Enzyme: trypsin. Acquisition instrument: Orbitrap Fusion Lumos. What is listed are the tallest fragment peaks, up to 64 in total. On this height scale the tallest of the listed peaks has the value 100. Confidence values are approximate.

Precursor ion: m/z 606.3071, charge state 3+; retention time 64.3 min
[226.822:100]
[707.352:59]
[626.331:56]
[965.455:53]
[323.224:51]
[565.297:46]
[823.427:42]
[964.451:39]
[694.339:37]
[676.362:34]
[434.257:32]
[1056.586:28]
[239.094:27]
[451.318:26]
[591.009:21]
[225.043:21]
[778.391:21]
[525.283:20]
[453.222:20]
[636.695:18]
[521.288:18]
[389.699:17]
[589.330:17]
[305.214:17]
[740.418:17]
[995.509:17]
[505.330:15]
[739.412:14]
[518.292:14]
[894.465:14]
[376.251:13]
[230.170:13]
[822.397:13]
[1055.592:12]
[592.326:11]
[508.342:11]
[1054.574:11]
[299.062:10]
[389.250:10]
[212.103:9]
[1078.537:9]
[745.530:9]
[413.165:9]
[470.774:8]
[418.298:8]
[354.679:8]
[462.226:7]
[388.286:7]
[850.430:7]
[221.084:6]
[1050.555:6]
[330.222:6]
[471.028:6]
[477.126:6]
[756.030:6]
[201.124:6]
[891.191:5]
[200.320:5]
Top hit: (+304.21)-EMEQTAFSAELTR
Certainty: secure, 99%
Formula: C71[13C]7H126N18[15N]2O27S; Calculated monoisotopic mass: 1815.8998 Da; Precursor mass error: -0.2 ppm; Share of listed intensity explained: 25%; Backbone bonds with an ion: 10 of 12; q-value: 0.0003; Neutral mass: 1815.899 Da
Labelled peaks:
389.250 y3
518.292 y4
589.330 y5
676.362 y6
823.427 y7
894.465 y8
995.509 y9
434.257 b1
565.297 b2
694.339 b3
822.397 b4
305.214 intact tag